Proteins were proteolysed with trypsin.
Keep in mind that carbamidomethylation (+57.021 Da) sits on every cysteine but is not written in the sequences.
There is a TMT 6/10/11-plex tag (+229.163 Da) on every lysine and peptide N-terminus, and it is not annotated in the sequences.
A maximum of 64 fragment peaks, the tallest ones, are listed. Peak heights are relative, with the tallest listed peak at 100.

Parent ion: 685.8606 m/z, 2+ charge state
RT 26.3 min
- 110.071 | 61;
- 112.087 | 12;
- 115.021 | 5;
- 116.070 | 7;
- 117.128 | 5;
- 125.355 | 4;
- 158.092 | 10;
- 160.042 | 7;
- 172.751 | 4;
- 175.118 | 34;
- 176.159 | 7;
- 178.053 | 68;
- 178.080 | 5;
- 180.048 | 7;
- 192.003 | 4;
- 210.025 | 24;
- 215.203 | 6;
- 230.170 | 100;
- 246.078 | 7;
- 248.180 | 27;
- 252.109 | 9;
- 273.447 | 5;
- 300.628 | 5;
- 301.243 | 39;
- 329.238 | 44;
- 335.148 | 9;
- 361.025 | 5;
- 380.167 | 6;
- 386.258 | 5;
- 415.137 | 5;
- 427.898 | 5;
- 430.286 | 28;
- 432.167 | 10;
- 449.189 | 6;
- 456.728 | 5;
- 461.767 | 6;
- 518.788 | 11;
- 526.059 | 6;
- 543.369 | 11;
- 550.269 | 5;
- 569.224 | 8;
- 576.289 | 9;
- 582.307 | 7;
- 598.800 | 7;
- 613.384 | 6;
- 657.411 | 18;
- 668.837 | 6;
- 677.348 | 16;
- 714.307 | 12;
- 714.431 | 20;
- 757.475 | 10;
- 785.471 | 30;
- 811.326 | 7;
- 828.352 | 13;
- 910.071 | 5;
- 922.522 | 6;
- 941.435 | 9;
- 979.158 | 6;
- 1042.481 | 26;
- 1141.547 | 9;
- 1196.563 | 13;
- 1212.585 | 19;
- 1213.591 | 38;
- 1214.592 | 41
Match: VTINGAHNCR, probability 99%
Modified residues: only the fixed ones | Theoretical neutral mass: 1369.7088 Da | Precursor mass error: -1.5 ppm | Bond coverage: 9 of 9 | Stretches of unproven order: none
Annotation: 110.071 -> immonium H | 112.087 -> immonium R-NH3 | 158.092 -> y1-NH3 | 175.118 -> y1 | 230.170 -> cleaved tag | 252.109 -> internal-HN | 301.243 -> a1 | 329.238 -> b1 | 335.148 -> y2 | 380.167 -> internal-NGAH | 430.286 -> b2 | 432.167 -> y3-NH3 | 449.189 -> y3 | 461.767 -> b7^2 | 518.788 -> b8^2 | 543.369 -> b3 | 569.224 -> y4-NH3 | 598.800 -> b9^2 | 657.411 -> b4 | 677.348 -> precursor-NH3^2 | 714.307 -> y6 | 714.431 -> b5 | 757.475 -> a6 | 785.471 -> b6 | 811.326 -> y7-NH3 | 828.352 -> y7 | 922.522 -> b7 | 941.435 -> y8 | 1042.481 -> y9